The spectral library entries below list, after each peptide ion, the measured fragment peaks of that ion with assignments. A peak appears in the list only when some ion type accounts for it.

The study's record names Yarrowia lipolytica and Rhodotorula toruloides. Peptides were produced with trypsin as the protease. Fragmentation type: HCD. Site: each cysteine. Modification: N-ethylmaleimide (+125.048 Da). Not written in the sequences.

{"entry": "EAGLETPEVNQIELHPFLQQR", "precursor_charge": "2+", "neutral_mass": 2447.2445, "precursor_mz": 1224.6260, "mz": [788.440, 1215.617, 924.489, 1167.634, 1847.989, 1660.818, 1038.581, 975.013, 1522.815, 1280.710, 1124.583, 926.455, 583.272, 1621.865, 431.236, 544.317, 175.117, 1642.810, 1039.540, 761.909, 1523.788, 601.283, 1096.059], "intensity": [100, 93, 42, 26, 25, 25, 24, 20, 20, 16, 16, 12, 11, 9, 8, 8, 7, 7, 7, 7, 7, 6, 5], "assignment": ["y6", "precursor-H2O 2+", "y15 2+", "y9", "y15", "b15", "y8", "y16 2+", "y12", "y10", "y19 2+", "b9", "b6-H2O", "y13", "y3", "y4", "y1", "b15-H2O", "y17 2+", "y12 2+", "b14", "b6", "y18 2+"]}
How sure: confident